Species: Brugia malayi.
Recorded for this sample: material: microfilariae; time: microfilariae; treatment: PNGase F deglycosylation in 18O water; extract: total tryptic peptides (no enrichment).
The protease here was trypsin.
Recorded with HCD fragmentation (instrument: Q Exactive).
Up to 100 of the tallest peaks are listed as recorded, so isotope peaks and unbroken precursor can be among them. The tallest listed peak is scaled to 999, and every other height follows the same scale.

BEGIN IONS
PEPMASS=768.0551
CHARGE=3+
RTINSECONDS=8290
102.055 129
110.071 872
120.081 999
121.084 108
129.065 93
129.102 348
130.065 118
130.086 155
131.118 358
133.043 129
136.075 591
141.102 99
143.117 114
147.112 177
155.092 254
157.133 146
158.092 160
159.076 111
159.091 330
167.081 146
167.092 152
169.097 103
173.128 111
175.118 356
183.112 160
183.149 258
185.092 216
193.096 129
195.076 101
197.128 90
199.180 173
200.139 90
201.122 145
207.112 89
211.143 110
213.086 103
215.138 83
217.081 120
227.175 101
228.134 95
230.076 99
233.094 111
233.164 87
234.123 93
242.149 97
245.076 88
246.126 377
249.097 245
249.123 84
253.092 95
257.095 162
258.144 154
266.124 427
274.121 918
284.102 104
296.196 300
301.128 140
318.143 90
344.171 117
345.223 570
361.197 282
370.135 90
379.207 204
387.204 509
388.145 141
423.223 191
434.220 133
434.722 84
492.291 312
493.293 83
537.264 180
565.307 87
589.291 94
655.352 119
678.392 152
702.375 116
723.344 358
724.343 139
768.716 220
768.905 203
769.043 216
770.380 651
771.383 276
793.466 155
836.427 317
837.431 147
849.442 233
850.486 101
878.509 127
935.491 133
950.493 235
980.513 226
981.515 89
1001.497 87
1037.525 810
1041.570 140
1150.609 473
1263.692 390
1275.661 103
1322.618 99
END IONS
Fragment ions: Imm-E 102.06, Imm-H 110.07, Imm-F 120.08, Imm-F 13C 121.08, y1-H2O 129.10, y1-NH3 130.09, Imm-Y 136.08, y1 147.11, internal-GT 159.08, Imm-W 159.09, internal-PI-CO 183.15, internal-DP-CO 185.09, internal-LI-CO 199.18, internal-PI 211.14, internal-DP 213.09, internal-LI 227.18, internal-ND 230.08, internal-QL 242.15, b2-NH3 249.10, y2-H2O 258.14, b2 266.12, internal-WN 301.13, b3-H2O 361.20, b3 379.21, internal-GTND 388.15, y3 423.22, b7²⁺ 434.22, b7²⁺ 13C 434.72, b4 492.29, b4 13C 493.29, y4 537.26, b5 655.35, y5 723.34, y5 13C 724.34, b6 770.38, b6 13C 771.38, y6 836.43, y6 13C 837.43, y7 935.49, b8 980.51, b8 13C 981.52
Best candidate: HQLIYDPIGTNDVIWNFEK
Posterior probability: 99%
Chemical formula: C107H156N26O31
Cleavages seen: 13 of 18
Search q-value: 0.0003
Residues the ladder does not order: H1-Q2, G9-D12, F17-E18
Probably mixed in: LC[Carbamidomethyl]LISTFIEDGIR [z=2] - y1 175.12, b2 274.12, y3 345.22, b3 387.20, y5 589.29, y6 702.38, y7 849.44, y8 950.49, y9 1037.53, y10 1150.61, y11 1263.69